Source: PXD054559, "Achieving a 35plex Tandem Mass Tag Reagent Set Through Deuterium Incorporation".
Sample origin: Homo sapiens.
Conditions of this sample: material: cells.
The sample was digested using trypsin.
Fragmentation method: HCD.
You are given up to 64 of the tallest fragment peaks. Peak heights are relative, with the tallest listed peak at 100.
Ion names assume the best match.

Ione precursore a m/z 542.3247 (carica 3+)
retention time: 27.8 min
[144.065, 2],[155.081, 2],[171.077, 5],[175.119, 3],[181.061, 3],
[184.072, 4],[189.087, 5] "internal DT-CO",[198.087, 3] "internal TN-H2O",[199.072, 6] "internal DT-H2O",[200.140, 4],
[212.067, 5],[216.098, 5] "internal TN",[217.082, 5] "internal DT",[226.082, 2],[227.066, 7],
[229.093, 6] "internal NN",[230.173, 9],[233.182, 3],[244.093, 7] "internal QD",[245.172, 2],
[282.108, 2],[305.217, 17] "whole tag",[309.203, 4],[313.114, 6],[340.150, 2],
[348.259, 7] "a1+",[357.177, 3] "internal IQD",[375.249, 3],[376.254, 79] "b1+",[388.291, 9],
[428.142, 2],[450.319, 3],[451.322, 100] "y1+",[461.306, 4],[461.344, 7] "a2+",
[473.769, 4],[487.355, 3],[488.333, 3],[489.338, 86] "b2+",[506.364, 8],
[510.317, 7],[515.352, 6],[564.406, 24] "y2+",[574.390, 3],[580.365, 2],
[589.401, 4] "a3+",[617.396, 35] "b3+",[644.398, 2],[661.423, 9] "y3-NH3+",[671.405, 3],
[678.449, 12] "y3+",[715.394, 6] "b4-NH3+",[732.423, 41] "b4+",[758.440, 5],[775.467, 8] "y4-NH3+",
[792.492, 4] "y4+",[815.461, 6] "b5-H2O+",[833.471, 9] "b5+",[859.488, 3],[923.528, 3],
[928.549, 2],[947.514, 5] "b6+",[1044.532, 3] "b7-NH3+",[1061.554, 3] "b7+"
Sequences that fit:
1. (tmtpro)-AIQDTNNLK(tmtpro) (prob. 0.99)
Formula: C58[13C]14H123N15[15N]4O22 | Monoisotopic mass: 1623.9441 Da | Error: +5.0 ppm | Cleavages seen: 8 of 8 | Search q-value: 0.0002 | Organism: Homo sapiens | Order not fixed by the main ion series: none